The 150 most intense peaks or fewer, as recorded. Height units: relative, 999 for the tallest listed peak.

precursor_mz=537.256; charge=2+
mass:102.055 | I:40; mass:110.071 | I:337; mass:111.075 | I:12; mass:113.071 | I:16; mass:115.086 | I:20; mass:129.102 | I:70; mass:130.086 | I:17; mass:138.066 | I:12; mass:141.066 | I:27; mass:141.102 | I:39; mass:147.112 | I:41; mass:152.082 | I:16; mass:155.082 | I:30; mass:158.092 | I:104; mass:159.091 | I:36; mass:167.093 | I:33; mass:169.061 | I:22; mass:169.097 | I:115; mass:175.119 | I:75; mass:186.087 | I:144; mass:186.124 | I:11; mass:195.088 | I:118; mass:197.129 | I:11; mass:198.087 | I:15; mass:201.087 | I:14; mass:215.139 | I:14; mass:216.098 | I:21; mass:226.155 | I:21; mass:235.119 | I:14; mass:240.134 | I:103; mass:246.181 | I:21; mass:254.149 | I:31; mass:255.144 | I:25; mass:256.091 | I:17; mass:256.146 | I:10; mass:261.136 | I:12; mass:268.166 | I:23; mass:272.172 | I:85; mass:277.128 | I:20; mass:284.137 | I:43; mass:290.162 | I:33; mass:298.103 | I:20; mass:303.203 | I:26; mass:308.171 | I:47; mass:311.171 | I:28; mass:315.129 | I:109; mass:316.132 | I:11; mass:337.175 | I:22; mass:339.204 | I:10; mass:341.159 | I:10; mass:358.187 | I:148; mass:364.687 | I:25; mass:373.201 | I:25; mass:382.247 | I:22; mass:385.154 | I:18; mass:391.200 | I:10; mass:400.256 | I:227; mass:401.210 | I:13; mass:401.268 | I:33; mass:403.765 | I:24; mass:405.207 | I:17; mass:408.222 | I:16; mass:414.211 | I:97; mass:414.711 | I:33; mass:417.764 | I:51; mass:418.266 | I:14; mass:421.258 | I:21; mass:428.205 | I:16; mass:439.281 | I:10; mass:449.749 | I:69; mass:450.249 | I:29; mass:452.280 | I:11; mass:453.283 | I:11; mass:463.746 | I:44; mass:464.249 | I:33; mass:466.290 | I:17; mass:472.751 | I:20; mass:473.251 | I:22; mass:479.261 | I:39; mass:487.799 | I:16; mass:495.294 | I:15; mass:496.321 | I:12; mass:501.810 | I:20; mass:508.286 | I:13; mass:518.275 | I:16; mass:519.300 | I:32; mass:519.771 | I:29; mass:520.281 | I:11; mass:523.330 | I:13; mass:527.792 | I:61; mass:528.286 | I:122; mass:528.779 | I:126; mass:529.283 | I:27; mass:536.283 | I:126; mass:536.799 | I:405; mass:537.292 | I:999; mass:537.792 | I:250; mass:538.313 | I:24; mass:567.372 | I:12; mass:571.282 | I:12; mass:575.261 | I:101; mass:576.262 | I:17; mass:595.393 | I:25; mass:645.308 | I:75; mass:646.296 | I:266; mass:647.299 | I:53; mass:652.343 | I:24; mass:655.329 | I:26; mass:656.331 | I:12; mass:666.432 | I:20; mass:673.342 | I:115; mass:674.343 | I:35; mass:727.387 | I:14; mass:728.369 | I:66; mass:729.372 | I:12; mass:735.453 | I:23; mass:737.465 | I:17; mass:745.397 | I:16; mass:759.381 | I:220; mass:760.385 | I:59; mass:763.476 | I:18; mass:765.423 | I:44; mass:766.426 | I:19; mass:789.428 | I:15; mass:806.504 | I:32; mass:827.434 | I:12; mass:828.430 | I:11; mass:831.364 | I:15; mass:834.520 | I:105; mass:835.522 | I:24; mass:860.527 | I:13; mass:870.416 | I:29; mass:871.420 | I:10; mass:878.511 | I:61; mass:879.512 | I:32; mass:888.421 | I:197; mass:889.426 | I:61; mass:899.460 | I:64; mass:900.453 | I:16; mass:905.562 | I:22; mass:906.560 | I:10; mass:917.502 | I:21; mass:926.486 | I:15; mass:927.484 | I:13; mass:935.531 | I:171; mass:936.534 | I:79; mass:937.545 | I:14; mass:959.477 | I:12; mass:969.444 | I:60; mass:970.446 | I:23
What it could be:
* NAEIAC(+71.04)EPR - 75%
Precursor neutral mass: 1072.497 Da
Annotation: 175.119 y1+; 272.172 y2+; 401.210 y3+; 575.261 y4+; 646.296 y5+; 759.381 y6+; 888.421 y7+; 186.087 b2+; 315.129 b3+; 255.144 y2-NH3+; 870.416 y7-H2O+; 169.061 b2-NH3+; 298.103 b3-NH3+; 158.092 a2+; 102.055 imm(E); 256.146 y2-NH3+ isotope; 316.132 b3+ isotope; 576.262 y4+ isotope; 647.299 y5+ isotope; 760.385 y6+ isotope; 871.420 y7-H2O+ isotope; 889.426 y7+ isotope

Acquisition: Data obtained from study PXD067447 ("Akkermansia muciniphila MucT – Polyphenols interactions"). Sample origin: Akkermansia muciniphila ATCC BAA-835. Conditions of this sample: strain: MucT (ATCC BAA-835); material: cells; medium: basal medium; treatment: vehicle control; time: 12 h. The proteins were cleaved with trypsin. Precursors were fragmented using HCD; instrument: Orbitrap Exploris 480.